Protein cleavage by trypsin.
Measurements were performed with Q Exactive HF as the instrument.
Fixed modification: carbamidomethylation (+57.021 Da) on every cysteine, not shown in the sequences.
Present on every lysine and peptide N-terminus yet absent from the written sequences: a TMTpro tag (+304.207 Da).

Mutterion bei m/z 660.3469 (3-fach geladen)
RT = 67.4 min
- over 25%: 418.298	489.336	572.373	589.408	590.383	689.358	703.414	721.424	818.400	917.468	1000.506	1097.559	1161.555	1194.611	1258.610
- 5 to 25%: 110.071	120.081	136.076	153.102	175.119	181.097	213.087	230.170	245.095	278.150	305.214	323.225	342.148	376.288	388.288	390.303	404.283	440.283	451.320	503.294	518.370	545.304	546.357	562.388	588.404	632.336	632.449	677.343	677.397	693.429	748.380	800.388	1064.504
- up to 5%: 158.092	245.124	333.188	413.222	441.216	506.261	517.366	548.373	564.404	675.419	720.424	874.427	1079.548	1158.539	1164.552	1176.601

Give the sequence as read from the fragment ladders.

Precursor m/z 660.3469 at 3+ works out to 1978.019 Da neutral mass.

The y series goes from the C-terminus, and its starting value is water plus a proton (19.018):
y1 175.119: +156.101 = R
y3 333.188: +158.069 = maybe A + S, or G + T; order not shown
y5 503.294: +170.106 = maybe A + V, or G + L/I; order not shown
y6 632.336: +129.042 = E
y7 689.358: +57.022 = G
y8 818.400: +129.042 = E
y9 917.468: +99.068 = V
y10 1064.504: +147.036 = M(+15.99)
y11 1161.555: +97.051 = P
y12 1258.610: +97.055 = P
The whole peptide (MH+) lies 720.42 above the last y ion, matching a gap (residues unknown)

b series | from N-terminus | start H+ (1.007):
b1 418.298: +417.291 = L/I with the terminal +304.21
b2 489.336: +71.038 = A
b3 590.383: +101.047 = T
b4 721.424: +131.041 = M

Together the steps give LATMPPM[Oxidation]VEGE<gap 170.106><gap 158.069>R, with each open stretch written as its mass. Mass does not tell L from I, so L stands for either.

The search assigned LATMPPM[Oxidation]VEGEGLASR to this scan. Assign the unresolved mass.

- GL: calculated 170.106, observed 170.106
- AS: calculated 158.069, observed 158.069
Whole peptide: calculated 1978.019 Da, measured 1978.019.

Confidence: 99%
Peak identities: {"y1-NH3": 158.092, "y1": 175.119, "int. PM[Oxidation]": 245.095, "y2-NH3": 245.124, "intact tag": 305.214, "y3": 333.188, "int. PPM[Oxidation]": 342.148, "a1": 390.303, "b1": 418.298, "int. PPM[Oxidation]V": 441.216, "b2": 489.336, "y5": 503.294, "a3": 562.388, "b3-H2O": 572.373, "b3": 590.383, "y6": 632.336, "y7": 689.358, "a4": 693.429, "b4-H2O": 703.414, "b4": 721.424, "y8-H2O": 800.388, "y8": 818.400, "y9": 917.468, "y10-CH4SO": 1000.506, "y10": 1064.504, "y11-CH4SO": 1097.559, "y11": 1161.555, "y12-CH4SO": 1194.611, "y12": 1258.610}